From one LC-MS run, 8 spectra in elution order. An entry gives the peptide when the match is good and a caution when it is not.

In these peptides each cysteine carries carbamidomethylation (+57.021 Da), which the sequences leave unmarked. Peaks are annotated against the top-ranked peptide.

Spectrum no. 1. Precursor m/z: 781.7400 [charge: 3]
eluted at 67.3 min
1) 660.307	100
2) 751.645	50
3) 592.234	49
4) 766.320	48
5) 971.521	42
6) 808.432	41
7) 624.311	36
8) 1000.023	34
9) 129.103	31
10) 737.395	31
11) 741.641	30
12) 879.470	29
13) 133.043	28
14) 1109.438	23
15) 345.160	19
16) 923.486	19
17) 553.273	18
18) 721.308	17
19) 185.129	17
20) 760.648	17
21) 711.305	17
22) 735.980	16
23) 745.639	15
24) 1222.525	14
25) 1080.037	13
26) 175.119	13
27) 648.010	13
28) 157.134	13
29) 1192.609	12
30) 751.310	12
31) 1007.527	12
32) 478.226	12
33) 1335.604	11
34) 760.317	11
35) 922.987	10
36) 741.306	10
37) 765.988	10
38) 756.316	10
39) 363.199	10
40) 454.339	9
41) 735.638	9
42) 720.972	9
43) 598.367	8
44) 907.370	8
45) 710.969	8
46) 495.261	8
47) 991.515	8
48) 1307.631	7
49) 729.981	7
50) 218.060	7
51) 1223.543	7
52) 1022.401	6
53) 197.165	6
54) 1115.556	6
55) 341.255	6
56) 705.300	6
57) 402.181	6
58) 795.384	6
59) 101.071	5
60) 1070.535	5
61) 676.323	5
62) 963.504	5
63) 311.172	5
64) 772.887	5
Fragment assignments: 175.119 is y1, 553.273 is y4, 624.311 is y5, 737.395 is y6, 808.432 is y7, 879.470 is y8, 1007.527 is y9, 1192.609 is y11, 1307.631 is y12, 922.987 is y17++, 1000.023 is y19++, 1080.037 is y20++, 1115.556 is y21++, 185.129 is b2, 345.160 is b3, 402.181 is b4, 795.384 is b8, 923.486 is b9, 495.261 is y9-H2O++, 991.515 is y19-NH3++, 157.134 is a2, 101.071 is imm. Q, 133.043 is imm. C(cam)
Call: IACGPPQAKLN(deam)GQQAALASQYR
Assignment confidence: fairly confident, 90%

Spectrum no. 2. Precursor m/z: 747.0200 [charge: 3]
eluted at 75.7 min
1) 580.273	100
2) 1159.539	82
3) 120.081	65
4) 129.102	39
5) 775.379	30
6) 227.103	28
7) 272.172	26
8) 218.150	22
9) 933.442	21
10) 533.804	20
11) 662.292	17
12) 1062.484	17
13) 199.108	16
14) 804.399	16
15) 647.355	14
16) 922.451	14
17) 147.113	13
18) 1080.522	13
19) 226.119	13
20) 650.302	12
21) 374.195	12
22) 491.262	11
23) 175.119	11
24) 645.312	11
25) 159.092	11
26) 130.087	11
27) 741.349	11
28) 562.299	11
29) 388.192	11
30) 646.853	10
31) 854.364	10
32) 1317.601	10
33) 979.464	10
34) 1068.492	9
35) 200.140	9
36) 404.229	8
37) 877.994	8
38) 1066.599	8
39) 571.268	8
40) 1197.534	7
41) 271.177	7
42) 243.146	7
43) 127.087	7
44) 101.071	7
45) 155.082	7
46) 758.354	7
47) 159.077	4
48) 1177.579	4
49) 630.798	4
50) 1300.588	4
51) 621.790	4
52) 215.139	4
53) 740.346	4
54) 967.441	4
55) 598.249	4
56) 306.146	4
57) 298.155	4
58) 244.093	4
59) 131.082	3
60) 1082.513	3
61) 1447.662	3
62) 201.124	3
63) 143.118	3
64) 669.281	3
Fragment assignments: 147.113 is y1, 218.150 is y2, 404.229 is y3, 491.262 is y4, 562.299 is y5, 804.399 is y7, 933.442 is y8, 1062.484 is y9, 1159.539 is y10, 580.273 is y10++, 630.798 is y11++, 1317.601 is y12, 243.146 is b2, 662.292 is b6, 775.379 is b7, 388.192 is b7++, 922.451 is b8, 979.464 is b9, 1080.522 is b10, 1177.579 is b11, 129.102 is y1-H2O, 130.087 is y1-NH3, 200.140 is y2-H2O, 201.124 is y2-NH3, 571.268 is y10-H2O++, 621.790 is y11-H2O++, 1300.588 is y12-NH3, 650.302 is y12-H2O++, 1447.662 is y13-NH3, 226.119 is b2-NH3, 758.354 is b7-NH3, 741.349 is precursor-NH3+++, 131.082 is int(AS-CO), 159.077 is int(AS), 199.108 is int(TP), 227.103 is int(PE), 244.093 is int(EN), 306.146 is int(FGT), 598.249 is int(PEENQ), 669.281 is int(PEENQA), 101.071 is imm. Q, 120.081 is imm. F, 159.092 is imm. W
Call: NKM(ox)ASNIFGTPEENQASWAK
Assignment confidence: confident, 99%

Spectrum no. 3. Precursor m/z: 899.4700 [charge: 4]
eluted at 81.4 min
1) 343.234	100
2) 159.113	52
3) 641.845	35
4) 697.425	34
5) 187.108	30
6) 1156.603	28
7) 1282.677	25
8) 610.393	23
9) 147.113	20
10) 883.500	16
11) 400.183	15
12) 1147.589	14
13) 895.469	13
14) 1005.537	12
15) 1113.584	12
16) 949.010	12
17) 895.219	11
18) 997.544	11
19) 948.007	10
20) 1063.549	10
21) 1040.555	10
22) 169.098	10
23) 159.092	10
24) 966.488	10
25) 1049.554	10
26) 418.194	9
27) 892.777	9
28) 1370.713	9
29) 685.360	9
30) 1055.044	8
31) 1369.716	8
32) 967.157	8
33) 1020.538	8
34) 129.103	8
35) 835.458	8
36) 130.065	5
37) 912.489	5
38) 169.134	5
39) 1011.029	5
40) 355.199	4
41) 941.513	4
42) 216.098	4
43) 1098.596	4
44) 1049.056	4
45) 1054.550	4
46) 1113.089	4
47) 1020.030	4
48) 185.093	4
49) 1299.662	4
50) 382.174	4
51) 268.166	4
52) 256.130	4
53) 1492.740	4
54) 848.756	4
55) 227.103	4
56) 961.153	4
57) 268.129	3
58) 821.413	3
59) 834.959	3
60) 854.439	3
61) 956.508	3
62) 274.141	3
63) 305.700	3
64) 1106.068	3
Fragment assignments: 147.113 is y1, 343.234 is y3, 610.393 is y6, 305.700 is y6++, 697.425 is y7, 883.500 is y8, 997.544 is y9, 1098.596 is y10, 1282.677 is y12, 641.845 is y12++, 1369.716 is y13, 685.360 is y13++, 187.108 is b2, 274.141 is b3, 418.194 is b5, 941.513 is b20++, 1005.537 is b21++, 1049.056 is b22++, 1113.089 is b23++, 1156.603 is b24++, 966.488 is b29+++, 1492.740 is b30++, 129.103 is y1-H2O, 169.098 is b2-H2O, 256.130 is b3-H2O, 400.183 is b5-H2O, 1147.589 is b24-H2O++, 159.113 is a2, 185.093 is int(SP), 216.098 is int(QS), 227.103 is int(PE), 268.166 is int(PAV), 355.199 is int(SPAV), 159.092 is imm. W, 1049.554 is b22++ 13C, 1113.584 is b23++ 13C, 1370.713 is y13 13C
Call: SVSGSPEPAAKKPPAPPSPVQSQSPSTNWSPAVPVK via the M+1 peak
Assignment confidence: fairly confident, 90%

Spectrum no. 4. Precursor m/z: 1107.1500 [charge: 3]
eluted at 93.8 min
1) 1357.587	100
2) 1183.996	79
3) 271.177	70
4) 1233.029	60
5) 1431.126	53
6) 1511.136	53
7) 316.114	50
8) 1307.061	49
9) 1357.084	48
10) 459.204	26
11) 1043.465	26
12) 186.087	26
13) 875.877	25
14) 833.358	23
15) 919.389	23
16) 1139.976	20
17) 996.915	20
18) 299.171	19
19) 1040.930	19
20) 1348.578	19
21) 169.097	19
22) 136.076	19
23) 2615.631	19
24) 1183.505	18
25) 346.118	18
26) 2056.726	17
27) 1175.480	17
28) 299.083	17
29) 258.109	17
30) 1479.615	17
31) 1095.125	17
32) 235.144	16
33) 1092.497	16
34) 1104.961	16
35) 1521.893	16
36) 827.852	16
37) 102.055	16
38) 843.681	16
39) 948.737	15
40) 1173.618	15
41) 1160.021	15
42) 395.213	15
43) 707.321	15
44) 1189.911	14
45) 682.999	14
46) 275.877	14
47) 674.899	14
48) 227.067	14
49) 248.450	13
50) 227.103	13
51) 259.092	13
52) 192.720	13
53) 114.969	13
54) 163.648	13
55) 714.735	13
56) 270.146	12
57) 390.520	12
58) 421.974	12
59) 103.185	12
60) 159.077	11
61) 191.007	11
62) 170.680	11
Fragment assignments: 833.358 is y7, 1479.615 is y14, 875.877 is y17++, 919.389 is y18++, 1040.930 is y20++, 1104.961 is y21++, 1183.996 is y23++, 1307.061 is y25++, 1357.587 is y26++, 1431.126 is y27++, 1511.136 is y28++, 186.087 is b3, 299.171 is b4, 459.204 is b5, 707.321 is b7, 1175.480 is y23-NH3++, 1348.578 is y26-H2O++, 271.177 is a4, 159.077 is int(SA), 102.055 is imm. E
Call: GAGLCFTFVSAQQN(deam)SPSSTGSGNTEHSCSSQK
Assignment confidence: tentative, 55%
Not ruled out: GAGLCFTFVSAQQ(deam)NSPSSTGSGNTEHSCSSQK (doubtful, 30%); GAGLCFTFVSAQ(deam)QNSPSSTGSGNTEHSCSSQK (doubtful, 5%)
The site of the modification is ambiguous.

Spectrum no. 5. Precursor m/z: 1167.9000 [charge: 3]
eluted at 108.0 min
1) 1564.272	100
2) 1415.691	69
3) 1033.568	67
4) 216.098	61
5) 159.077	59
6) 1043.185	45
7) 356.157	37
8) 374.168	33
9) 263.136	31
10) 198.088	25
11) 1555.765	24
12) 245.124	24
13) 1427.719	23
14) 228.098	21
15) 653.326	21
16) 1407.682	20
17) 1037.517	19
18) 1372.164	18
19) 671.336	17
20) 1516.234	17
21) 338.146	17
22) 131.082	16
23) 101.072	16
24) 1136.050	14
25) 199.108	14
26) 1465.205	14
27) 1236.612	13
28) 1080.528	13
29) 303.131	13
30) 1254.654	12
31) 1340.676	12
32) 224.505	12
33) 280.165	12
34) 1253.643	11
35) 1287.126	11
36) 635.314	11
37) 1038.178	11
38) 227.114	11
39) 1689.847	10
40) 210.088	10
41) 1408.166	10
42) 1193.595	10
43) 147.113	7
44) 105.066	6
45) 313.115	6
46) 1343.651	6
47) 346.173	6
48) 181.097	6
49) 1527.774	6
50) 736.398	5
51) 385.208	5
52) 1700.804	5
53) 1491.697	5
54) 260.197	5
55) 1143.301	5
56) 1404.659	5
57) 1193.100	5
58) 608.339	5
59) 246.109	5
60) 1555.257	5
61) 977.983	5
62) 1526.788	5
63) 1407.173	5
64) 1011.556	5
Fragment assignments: 147.113 is y1, 260.197 is y2, 608.339 is y5, 736.398 is y6, 1033.568 is y9, 1253.643 is y11, 1340.676 is y12, 1427.719 is y13, 1526.788 is y14, 1689.847 is y15, 977.983 is y17++, 1136.050 is y20++, 1343.651 is y24++, 1372.164 is y25++, 1415.691 is y26++, 1465.205 is y27++, 1564.272 is y29++, 159.077 is b2, 246.109 is b3, 374.168 is b4, 671.336 is b7, 1236.612 is y11-NH3, 1407.173 is y26-NH3++, 1555.257 is y29-H2O++, 1555.765 is y29-NH3++, 228.098 is b3-H2O, 356.157 is b4-H2O, 653.326 is b7-H2O, 131.082 is a2, 346.173 is a4, 181.097 is int(PT-H2O), 198.088 is int(SQ-H2O), 199.108 is int(PT), 216.098 is int(SQ), 303.131 is int(SSQ), 385.208 is int(PTVS), 101.072 is imm. Q, 1254.654 is y11 13C, 1407.682 is y26-NH3++ 13C
Call: ASSQPTVSGNTSLTTNHQYVSSGYPSLQNSFIK via the M+1 peak
Assignment confidence: fairly confident, 90%

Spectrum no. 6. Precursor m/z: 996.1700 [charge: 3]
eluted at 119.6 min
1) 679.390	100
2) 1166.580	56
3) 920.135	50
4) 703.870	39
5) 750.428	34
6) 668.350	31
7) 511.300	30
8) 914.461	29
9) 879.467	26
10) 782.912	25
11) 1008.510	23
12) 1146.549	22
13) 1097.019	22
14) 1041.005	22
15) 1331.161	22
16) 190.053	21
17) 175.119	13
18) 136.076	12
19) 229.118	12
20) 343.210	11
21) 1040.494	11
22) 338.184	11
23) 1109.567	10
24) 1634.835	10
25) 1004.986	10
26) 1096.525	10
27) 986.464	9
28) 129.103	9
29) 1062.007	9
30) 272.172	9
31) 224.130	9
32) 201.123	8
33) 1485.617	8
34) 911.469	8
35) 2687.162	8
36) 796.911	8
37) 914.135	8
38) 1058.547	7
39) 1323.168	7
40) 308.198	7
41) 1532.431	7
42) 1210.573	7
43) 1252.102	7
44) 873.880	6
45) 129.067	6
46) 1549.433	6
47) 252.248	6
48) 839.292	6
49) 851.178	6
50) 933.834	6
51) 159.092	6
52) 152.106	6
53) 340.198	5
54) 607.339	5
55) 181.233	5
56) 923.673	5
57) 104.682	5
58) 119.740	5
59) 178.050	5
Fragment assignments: 175.119 is y1, 343.210 is y3, 511.300 is y5, 679.390 is y7, 340.198 is y7++, 750.428 is y8, 879.467 is y9, 1008.510 is y10, 1109.567 is y11, 1166.580 is y12, 1331.161 is y25++, 920.135 is y26+++, 229.118 is b2, 1634.835 is b15, 201.123 is a2, 308.198 is int(LPP), 159.092 is imm. W
Call: DLPPLVVQRESAEEAWGTEEAPAPAPAR
Assignment confidence: fairly confident, 90%

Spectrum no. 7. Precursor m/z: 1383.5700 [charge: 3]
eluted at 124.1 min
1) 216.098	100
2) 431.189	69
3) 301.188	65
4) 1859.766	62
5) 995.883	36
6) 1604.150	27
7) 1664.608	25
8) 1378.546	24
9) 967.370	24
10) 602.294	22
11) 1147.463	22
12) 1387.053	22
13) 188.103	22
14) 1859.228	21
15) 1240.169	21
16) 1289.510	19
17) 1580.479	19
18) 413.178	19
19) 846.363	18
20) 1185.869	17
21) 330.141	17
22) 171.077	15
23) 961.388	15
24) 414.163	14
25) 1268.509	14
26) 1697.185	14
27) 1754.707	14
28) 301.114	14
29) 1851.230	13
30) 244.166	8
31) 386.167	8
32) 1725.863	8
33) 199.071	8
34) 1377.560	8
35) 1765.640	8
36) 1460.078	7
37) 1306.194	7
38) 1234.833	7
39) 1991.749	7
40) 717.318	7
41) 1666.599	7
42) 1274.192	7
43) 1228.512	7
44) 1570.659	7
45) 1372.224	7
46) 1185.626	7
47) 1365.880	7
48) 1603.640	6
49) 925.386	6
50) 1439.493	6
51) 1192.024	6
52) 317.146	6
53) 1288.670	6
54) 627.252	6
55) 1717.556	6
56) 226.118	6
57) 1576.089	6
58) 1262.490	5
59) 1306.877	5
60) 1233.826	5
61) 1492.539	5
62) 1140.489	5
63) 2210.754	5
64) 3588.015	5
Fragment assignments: 244.166 is y2, 301.188 is y3, 602.294 is y5, 717.318 is y6, 846.363 is y7, 961.388 is y8, 1147.463 is y9, 1262.490 is y10, 1492.539 is y12, 1664.608 is y14, 1765.640 is y15, 967.370 is y17++, 995.883 is y18++, 1289.510 is y23++, 1460.078 is y26++, 1603.640 is y29++, 1859.228 is y33++, 216.098 is b2, 330.141 is b3, 431.189 is b4, 1570.659 is b14, 1192.024 is b22++, 199.071 is b2-NH3, 413.178 is b4-H2O, 414.163 is b4-NH3, 925.386 is b8-NH3, 1140.489 is b10-H2O, 188.103 is a2, 1377.560 is precursor-NH3+++, 226.118 is int(PQ), 317.146 is int(TNT), 627.252 is int(PNNWD), 1604.150 is y29++ 13C
Call: NTNTPNNWDTAFGHPQAYQGPATGDDDDWDEDWDGPK via the M+1 peak
Assignment confidence: fairly confident, 85%

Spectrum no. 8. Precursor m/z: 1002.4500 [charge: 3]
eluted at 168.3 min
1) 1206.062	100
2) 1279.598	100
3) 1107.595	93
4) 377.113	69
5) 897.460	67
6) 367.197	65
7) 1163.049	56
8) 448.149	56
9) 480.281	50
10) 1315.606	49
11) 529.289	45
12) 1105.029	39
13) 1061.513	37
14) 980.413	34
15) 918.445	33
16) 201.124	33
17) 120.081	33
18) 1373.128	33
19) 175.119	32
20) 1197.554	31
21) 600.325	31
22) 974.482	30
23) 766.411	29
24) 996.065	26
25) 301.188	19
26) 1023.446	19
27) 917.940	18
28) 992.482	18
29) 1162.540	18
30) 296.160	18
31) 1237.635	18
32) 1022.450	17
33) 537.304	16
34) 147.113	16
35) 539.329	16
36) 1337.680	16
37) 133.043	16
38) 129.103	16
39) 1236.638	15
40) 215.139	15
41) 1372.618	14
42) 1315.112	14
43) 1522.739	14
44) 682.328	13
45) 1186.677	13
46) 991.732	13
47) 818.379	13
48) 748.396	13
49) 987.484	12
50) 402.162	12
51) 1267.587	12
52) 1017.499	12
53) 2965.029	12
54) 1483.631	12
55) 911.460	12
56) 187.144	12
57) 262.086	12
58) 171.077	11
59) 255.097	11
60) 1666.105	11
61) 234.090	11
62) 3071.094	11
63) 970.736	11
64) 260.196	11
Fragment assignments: 175.119 is y1, 296.160 is y5++, 682.328 is y12++, 917.940 is y17++, 974.482 is y18++, 1061.513 is y20++, 1105.029 is y21++, 1162.540 is y22++, 1206.062 is y23++, 1279.598 is y24++, 1315.112 is y25++, 1372.618 is y26++, 262.086 is b2, 377.113 is b3, 448.149 is b4, 1197.554 is y23-NH3++, 133.043 is a1, 234.090 is a2, 120.081 is imm. F, 918.445 is y17++ 13C, 1373.128 is y26++ 13C
Call: CTDAFSDSSSIGSVLDDADREVSSLTDR
Assignment confidence: fairly confident, 90%

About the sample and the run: The biological material was derived from Homo sapiens. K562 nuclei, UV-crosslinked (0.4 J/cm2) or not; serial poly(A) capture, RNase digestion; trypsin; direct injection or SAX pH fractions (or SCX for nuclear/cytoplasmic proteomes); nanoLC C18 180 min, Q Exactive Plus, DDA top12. The sample: strain: K562; material: cytoplasmic fraction; extract: total protein; method: nanoLC-MS/MS Q Exactive Plus, data-dependent. Proteolysis: trypsin. Ions fragmented via HCD.